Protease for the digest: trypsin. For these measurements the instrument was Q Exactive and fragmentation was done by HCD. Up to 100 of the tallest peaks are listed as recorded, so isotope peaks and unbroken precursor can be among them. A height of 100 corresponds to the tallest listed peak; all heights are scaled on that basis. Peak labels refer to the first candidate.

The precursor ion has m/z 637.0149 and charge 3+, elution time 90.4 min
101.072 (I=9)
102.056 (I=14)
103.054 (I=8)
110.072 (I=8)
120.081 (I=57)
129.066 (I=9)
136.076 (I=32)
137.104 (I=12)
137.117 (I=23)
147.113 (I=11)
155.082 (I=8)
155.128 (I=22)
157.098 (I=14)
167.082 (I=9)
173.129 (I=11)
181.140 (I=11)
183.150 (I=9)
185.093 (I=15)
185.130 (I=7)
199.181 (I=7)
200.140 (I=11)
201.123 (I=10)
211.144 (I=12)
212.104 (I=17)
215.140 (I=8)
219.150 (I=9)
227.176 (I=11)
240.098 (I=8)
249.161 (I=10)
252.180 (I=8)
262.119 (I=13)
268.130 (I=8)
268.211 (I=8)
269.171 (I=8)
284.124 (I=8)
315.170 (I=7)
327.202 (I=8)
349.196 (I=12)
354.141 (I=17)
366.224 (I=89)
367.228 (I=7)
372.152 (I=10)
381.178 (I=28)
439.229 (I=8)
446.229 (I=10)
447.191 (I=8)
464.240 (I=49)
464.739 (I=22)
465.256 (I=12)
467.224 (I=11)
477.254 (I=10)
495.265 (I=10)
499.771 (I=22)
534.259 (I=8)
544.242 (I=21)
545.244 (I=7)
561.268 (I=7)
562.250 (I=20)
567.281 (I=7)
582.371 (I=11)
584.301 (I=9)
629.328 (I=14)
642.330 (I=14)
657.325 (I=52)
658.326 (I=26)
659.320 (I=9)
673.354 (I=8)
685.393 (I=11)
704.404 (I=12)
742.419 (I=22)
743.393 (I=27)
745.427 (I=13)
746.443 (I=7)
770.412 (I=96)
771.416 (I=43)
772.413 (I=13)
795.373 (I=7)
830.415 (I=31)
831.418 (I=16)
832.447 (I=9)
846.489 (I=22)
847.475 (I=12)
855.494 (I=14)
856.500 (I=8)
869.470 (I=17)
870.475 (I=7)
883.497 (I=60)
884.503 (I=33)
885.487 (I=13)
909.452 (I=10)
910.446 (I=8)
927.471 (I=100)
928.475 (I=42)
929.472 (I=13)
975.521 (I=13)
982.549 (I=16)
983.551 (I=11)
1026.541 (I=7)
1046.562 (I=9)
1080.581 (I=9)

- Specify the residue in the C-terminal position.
  Lysine, written K.

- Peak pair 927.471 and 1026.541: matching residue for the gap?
  A difference of 99.070 is observed; it matches valine (V), residue mass 99.068.

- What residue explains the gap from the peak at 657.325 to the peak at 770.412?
  The difference is 113.087, which corresponds to leucine or isoleucine (L/I), residue mass 113.084.

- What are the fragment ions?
  155.128 -> y1 +K[+8.0142]; 269.171 -> y2 +N; 366.224 -> y3 +P; 495.265 -> y4 +E; 642.330 -> y5 +F; 743.393 -> y6 +T; 830.415 -> y7 +S; 927.471 -> y8 +P; 464.240 -> y8++; 1026.541 -> y9 +V; 211.144 -> b2 +LP; 657.325 -> b6; 770.412 -> b7 +I; 883.497 -> b8 +L; 137.117 -> y1-H2O; 349.196 -> y3-NH3; 477.254 -> y4-H2O; 909.452 -> y8-H2O; 183.150 -> a2; 629.328 -> a6; 742.419 -> a7; 155.082 -> internal PG; 157.098 -> internal PS-CO; 167.082 -> internal PS-H2O; 185.093 -> internal PS; 199.181 -> internal IL-CO; 212.104 -> internal PN; 227.176 -> internal IL; 284.124 -> internal PGE; 381.178 -> internal PPGE; 447.191 -> internal PGEY; 544.242 -> internal PPGEY; 562.250 -> internal PSTFE; 673.354 -> internal PGEYIL; 102.056 -> Imm-E; 120.081 -> Imm-F; 136.076 -> Imm-Y; 367.228 -> y3 isotope; 464.739 -> y8++ isotope; 545.244 -> internal PPGEY isotope; 658.326 -> b6 isotope; 771.416 -> b7 isotope; 772.413 -> b7 2nd isotope; 831.418 -> y7 isotope; 884.503 -> b8 isotope; 928.475 -> y8 isotope; 929.472 -> y8 2nd isotope

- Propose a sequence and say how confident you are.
  LPPGEYILVPSTFEPNK[+8.0142], probability 0.99

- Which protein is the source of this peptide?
  Calpain-2 catalytic subunit (CAPN2, P17655), residues 477 to 493.

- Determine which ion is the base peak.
  Peak m/z 927.471 -> y8: the last 8 residues (PSTFEPNK), charge 1+.

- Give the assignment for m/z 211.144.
  You are looking at b2 at m/z 211.144, which corresponds to the first 2 residues (LP), charge 1+.

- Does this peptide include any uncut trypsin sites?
  No missed cleavages.